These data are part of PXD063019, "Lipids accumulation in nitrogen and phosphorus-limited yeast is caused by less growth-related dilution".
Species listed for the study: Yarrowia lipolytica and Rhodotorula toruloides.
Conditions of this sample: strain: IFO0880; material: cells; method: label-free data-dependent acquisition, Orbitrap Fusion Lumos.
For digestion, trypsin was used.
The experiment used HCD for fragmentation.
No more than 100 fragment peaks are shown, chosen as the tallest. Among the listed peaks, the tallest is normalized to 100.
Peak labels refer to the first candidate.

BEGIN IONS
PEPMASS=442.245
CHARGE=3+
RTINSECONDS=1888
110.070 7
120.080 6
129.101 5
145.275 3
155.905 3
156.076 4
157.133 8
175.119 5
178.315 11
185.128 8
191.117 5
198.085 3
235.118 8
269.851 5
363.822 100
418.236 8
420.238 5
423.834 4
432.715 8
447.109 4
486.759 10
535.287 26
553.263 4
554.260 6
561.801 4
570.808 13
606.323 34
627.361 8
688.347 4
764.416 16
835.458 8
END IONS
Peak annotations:
y1	175.12
y7	627.36
y8	764.42
y9	835.46
y9²⁺	418.24
y10²⁺	486.76
y11²⁺	535.29
y12²⁺	570.81
y13²⁺	606.32
b2	185.13
a2	157.13
internal PH	235.12
immonium H	110.07
Best match: IAAPHAHGGPVAAR
Probability: 0.99
Could also be: none
PTMs: none
Monoisotopic mass: 1323.7160 Da
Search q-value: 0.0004
Cleavage: one end was not made by the enzyme